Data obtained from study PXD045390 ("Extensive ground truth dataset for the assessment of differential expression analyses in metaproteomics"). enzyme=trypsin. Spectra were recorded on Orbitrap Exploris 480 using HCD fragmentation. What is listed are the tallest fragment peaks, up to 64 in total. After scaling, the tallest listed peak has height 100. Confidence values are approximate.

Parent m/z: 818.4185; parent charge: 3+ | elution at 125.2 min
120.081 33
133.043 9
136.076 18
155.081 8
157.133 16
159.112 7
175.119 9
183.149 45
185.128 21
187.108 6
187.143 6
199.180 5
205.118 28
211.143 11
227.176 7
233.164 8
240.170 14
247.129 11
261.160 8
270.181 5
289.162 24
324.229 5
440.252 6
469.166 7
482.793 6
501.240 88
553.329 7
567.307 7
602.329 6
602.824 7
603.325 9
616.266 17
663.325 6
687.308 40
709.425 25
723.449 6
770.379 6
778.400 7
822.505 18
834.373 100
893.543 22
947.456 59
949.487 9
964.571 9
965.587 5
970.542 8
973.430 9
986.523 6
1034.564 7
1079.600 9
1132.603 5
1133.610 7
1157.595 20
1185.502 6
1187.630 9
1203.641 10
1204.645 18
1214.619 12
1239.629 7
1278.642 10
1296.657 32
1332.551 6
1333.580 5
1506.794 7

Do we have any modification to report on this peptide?
Yes. Present: carbamidomethylation on C13.

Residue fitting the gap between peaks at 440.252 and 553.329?
The residue matching the gap of 113.077 is leucine or isoleucine (L/I), residue mass 113.084.

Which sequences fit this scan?
TPGIALGVLAADC(+57.02)GPILFADPDNR
Confidence: 99%

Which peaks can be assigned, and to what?
834.373: y7
501.240: y4
947.456: y8
183.149: int. PI-CO
687.308: y6
120.081: immonium F
1296.657: b14
709.425: b8
289.162: y2
893.543: b10
185.128: int. IA
1157.595: y10
822.505: b9
616.266: y5
157.133: int. IA-CO
1214.619: y11
211.143: int. PI
1278.642: b14-H2O
1079.600: b12
175.119: y1
964.571: b11
133.043: immonium C(cam)
155.081: int. PG
261.160: int. LF
233.164: int. LF-CO
1239.629: b13
1506.794: b16
227.176: int. IL
553.329: b6
440.252: b5
199.180: int. IL-CO
324.229: int. PIL
270.181: int. LGV

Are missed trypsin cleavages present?
No missed sites.